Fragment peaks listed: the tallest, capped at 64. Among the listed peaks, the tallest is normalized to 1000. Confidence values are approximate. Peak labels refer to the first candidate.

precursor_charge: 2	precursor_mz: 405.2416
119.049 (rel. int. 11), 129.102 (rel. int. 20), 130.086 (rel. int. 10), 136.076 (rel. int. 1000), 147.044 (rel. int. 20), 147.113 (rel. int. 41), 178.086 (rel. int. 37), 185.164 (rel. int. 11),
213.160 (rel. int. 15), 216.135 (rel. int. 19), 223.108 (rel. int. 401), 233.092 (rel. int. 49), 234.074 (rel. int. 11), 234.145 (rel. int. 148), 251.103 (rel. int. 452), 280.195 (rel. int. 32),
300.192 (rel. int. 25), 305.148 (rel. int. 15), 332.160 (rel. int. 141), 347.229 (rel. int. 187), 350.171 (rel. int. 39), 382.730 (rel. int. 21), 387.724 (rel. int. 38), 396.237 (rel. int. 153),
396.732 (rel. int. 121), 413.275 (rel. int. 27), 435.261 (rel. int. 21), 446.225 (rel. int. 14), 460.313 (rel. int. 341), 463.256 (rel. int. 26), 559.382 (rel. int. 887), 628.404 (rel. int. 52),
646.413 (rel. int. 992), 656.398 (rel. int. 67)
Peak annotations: y1-H2O+ = 129.102 | y1-NH3+ = 130.086 | imm Y = 136.076 | y1+ = 147.113 | int(VI-CO) = 185.164 | int(VI) = 213.160 | y2-H2O+ = 216.135 | a2+ = 223.108 | b2-H2O+ = 233.092 | y2+ = 234.145 | b2+ = 251.103 | y5++ = 280.195 | int(SVI) = 300.192 | b3-H2O+ = 332.160 | y3+ = 347.229 | b3+ = 350.171 | prec-H2O++ = 396.237 | prec-NH3++ = 396.732 | int(SVIL) = 413.275 | a4+ = 435.261 | y4+ = 460.313 | b4+ = 463.256 | y5+ = 559.382 | y6-H2O+ = 628.404 | y6+ = 646.413
Leading candidate: YSVILSK
Certainty: 0.99
Formula: C38H64N8O11
Mass error: -1.0 ppm
Order not fixed by the main ion series: none

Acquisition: Sample details: run type: standard. The fragments were produced by HCD. These are synthetic peptides, not a digest.